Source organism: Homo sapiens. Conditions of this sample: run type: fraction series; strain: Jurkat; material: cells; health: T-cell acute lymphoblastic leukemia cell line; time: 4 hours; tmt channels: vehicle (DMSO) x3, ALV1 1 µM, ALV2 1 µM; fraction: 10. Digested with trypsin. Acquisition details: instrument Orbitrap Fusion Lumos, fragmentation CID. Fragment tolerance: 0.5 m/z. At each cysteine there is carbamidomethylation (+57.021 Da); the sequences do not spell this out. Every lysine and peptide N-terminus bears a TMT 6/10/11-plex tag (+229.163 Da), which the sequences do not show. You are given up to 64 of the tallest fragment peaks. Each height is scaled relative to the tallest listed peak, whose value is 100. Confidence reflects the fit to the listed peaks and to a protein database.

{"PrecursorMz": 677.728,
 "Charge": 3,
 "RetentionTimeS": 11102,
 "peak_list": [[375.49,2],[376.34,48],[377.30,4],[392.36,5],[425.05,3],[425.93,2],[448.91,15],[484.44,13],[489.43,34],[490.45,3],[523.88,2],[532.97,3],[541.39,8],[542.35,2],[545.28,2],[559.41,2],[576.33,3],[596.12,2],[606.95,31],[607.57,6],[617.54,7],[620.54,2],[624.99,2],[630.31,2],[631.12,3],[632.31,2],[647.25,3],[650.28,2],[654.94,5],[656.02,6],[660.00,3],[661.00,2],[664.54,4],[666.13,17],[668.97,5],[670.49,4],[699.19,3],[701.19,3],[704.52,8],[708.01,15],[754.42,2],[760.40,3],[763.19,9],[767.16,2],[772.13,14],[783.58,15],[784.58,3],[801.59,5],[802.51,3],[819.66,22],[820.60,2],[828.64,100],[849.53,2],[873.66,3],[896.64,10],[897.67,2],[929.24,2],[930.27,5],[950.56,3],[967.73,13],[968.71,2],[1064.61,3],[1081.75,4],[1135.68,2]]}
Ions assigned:
ion	m/z
y1	376.34
y2	489.43
y3	617.54
y4	704.52
y6	950.56
y7	1064.61
y8	1135.68
b4	670.49
b5	783.58
b6	896.64
b6²⁺	448.91
b7	967.73
b7²⁺	484.44
b8	1081.75
b8²⁺	541.39
b9²⁺	606.95
b10²⁺	664.54
b11²⁺	708.01
b12²⁺	772.13
b13²⁺	828.64
y5-H2O	801.59
b12-H2O²⁺	763.19
y5 or b13-H2O²⁺	819.66
y1 isotope	377.30
y2 isotope	490.45
b5 isotope	784.58
b6 isotope	897.67
b7 isotope	968.71
Putative peptide: AQLQILANMDSQLK (confidence 99%)
Mods: only the fixed ones | Matched intensity: 77% | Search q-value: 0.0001 | Protein match: Sperm-associated antigen 5 (SPAG5, Q96R06) | Organism: Homo sapiens | Residues whose order the peaks leave open: A1-Q4